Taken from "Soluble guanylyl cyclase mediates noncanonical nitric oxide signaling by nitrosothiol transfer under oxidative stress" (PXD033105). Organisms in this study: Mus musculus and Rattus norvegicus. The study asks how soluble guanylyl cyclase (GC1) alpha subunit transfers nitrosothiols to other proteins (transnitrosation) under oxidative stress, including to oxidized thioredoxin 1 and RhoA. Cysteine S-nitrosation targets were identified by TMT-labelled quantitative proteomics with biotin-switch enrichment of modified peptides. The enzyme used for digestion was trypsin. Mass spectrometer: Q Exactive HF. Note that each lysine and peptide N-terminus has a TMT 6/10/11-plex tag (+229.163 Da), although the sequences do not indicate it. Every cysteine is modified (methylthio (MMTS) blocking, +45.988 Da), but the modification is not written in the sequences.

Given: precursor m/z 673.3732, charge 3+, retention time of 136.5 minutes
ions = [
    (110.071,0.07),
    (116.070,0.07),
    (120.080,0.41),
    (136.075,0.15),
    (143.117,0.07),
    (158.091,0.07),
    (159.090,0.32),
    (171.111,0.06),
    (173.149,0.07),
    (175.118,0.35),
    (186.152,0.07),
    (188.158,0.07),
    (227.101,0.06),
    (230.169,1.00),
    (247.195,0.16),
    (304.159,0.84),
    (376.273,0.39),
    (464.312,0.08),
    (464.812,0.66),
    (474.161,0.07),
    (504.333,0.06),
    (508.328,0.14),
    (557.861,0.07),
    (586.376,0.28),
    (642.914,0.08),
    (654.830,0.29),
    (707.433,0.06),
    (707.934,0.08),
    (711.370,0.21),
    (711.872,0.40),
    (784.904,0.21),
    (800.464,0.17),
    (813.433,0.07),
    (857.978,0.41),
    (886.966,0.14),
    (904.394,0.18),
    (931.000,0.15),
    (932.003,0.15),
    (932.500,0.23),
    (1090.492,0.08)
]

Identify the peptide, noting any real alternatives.
KILDSVGIEADDER [almost certain, 99%]

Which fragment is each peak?
cleaved tag at 230.169 | y2 at 304.159 | b4 2+ at 464.812 | b12 2+ at 857.978 | y1 at 175.118 | b7 2+ at 586.376 | y8 at 904.394 | b11 2+ at 800.464 | b5 2+ at 508.328 | b8 2+ at 642.914 | y10 at 1090.492 | b9 2+ 13C at 707.934 | y1-NH3 at 158.091 | b6 2+ at 557.861 | b9 2+ at 707.433

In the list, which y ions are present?
y1, y2, y8 and y10.

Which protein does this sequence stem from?
Large ribosomal subunit protein P2 (Rplp2, P02401, Rattus norvegicus), residues 25 to 38 (not unique: other genes encoding it, 1).